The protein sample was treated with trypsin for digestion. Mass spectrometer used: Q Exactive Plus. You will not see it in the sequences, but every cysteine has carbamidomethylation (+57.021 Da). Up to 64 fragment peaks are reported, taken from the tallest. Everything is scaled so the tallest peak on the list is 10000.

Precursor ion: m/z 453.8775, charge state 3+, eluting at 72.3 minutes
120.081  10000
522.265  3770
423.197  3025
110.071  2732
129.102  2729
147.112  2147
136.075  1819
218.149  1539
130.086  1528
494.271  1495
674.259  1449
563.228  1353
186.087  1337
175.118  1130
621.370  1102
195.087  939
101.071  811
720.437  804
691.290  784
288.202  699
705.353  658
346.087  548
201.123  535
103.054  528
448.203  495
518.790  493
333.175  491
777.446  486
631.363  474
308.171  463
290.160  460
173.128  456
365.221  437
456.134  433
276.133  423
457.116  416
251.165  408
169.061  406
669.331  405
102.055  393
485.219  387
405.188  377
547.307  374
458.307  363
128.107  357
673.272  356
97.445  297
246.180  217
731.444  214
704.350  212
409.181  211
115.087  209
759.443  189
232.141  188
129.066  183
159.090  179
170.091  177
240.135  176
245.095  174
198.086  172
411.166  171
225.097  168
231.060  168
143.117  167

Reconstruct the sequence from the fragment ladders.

Taking the precursor at m/z 453.8775 with its charge of 3+, we get a neutral mass of 1358.611 Da.

Starting from water plus a proton (19.018), the y series reads from the C-terminus:
y1 147.112: +128.094 = K
y2 218.149: +71.037 = A
y3 333.175: +115.026 = D
y4 448.203: +115.028 = D
y5 563.228: +115.025 = D
y6 691.290: +128.062 = Q
Whole peptide (MH+) minus the last y ion: 668.33 = a gap (residues unknown)

b ladder (N-terminus first), start = proton (1.007):
b2 195.087: +194.080 = a gap (could be G + H, in either order)
b3 308.171: +113.084 = L/I
b4 423.197: +115.026 = D
b5 522.265: +99.068 = V
b6 669.331: +147.066 = F

Combined: <194.080>LDVFQDDDAK. These steps give only the mass of each gap. Mass does not tell L from I, so L stands for either.

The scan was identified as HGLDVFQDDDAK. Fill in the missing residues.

194.080: HG, 194.080 by calculation
The peptide's calculated mass is 1358.610 Da.

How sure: 99%
Assigned peaks:
101.071 → immonium Q
110.071 → immonium H
120.081 → immonium F
129.102 → y1-H2O
130.086 → y1-NH3
147.112 → y1
195.087 → b2
201.123 → y2-NH3
218.149 → y2
231.060 → internal DD
276.133 → internal FQ
290.160 → b3-H2O
308.171 → b3
333.175 → y3
346.087 → internal DDD
405.188 → b4-H2O
411.166 → y7-NH3 2+
423.197 → b4
448.203 → y4
494.271 → a5
522.265 → b5
563.228 → y5
669.331 → b6
673.272 → y6-H2O
674.259 → y6-NH3
691.290 → y6